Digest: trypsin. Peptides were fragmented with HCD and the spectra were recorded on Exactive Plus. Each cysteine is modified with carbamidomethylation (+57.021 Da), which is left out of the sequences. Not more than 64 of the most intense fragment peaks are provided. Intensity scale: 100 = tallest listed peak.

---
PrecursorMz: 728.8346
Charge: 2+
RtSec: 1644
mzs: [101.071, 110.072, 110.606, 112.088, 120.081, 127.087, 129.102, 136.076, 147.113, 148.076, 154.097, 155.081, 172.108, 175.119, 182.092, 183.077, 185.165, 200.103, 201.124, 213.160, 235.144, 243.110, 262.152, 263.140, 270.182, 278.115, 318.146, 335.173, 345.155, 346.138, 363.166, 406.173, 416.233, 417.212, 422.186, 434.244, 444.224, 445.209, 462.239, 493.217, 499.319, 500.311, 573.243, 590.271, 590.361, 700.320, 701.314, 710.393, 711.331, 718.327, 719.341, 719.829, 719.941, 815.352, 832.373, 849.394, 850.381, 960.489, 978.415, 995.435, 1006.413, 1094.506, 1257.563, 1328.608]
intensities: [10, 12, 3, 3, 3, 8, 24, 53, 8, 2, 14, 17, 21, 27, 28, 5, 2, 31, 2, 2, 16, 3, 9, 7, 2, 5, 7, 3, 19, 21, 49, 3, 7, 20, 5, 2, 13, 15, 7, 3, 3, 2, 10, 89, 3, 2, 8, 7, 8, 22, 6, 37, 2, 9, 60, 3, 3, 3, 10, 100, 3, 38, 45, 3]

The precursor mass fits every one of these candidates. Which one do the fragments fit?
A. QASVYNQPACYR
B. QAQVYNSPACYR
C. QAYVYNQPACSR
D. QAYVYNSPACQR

It's C: QAYVYNQPACSR.

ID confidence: firm, 99%
Labelled peaks: y1+ 175.119, y2+ 262.152, y3+ 422.186, y4+ 493.217, y5+ 590.271, y6+ 718.327, y7+ 832.373, y8+ 995.435, y9+ 1094.506, y10+ 1257.563, y11+ 1328.608, b2+ 200.103, b3+ 363.166, b4+ 462.239, y5-NH3+ 573.243, y6-H2O+ 700.320, y6-NH3+ 701.314, y7-NH3+ 815.352, y8-NH3+ 978.415, b2-H2O+ 182.092, b2-NH3+ 183.077, b3-H2O+ 345.155, b3-NH3+ 346.138, b4-H2O+ 444.224, b4-NH3+ 445.209, b7-H2O+ 849.394, b7-NH3+ 850.381, a1+ 101.071, a2+ 172.108, a3+ 335.173, precursor-H2O++ 719.829, int YV-CO 235.144, int NQ 243.110, int YV 263.140, int YN 278.115, int YNQ 406.173, imm R-NH3 112.088, imm Y 136.076